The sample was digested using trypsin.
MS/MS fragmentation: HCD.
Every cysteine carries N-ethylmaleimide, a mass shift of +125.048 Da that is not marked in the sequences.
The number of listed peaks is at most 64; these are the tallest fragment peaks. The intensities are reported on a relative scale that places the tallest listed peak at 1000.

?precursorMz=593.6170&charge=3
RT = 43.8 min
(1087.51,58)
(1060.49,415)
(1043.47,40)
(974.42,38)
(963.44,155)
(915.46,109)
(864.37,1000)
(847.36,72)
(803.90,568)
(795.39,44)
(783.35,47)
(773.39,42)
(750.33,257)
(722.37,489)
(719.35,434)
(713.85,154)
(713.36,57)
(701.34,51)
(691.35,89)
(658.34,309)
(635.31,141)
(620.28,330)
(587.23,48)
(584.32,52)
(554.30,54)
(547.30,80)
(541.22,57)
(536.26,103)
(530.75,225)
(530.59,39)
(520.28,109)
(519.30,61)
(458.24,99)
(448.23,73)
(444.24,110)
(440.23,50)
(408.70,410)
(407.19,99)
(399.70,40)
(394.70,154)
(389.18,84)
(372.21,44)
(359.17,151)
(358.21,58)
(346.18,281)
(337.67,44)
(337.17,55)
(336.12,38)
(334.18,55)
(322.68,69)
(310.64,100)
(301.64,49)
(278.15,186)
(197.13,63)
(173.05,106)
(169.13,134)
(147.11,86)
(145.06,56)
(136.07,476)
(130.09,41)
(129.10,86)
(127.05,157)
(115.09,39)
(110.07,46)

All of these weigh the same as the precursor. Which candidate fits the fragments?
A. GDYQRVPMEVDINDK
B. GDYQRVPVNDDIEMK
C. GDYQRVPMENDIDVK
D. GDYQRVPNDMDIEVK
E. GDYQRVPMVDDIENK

B, sequence GDYQRVPVNDDIEMK. How many b and y ions match? 13 for A, 21 for B, 13 for C, 13 for D and 13 for E.

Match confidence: very strong
Assigned peaks: 129.10 y1-18 | 130.09 y1-17 | 136.07 immonium Y | 145.06 a2 | 147.11 y1 | 169.13 int. VP-28 | 173.05 b2 | 197.13 int. VP | 278.15 y2 | 301.64 b5-18^2 | 310.64 b5^2 | 336.12 b3 | 389.18 y3-18 | 399.70 b7-18^2 | 407.19 y3 | 408.70 b7^2 | 448.23 int. YQR | 458.24 b8^2 | 520.28 y4 | 530.75 y9^2 | 536.26 y13^3 | 541.22 int. PVNDD | 547.30 int. YQRV | 620.28 b5 | 635.31 y5 | 658.34 y11^2 | 691.35 a6 | 701.34 b6-18 | 713.36 y12-18^2 | 713.85 y12-17^2 | 719.35 b6 | 722.37 y12^2 | 750.33 y6 | 795.39 y13-17^2 | 803.90 y13^2 | 847.36 y7-17 | 864.37 y7 | 915.46 b8 | 963.44 y8 | 1043.47 y9-17 | 1060.49 y9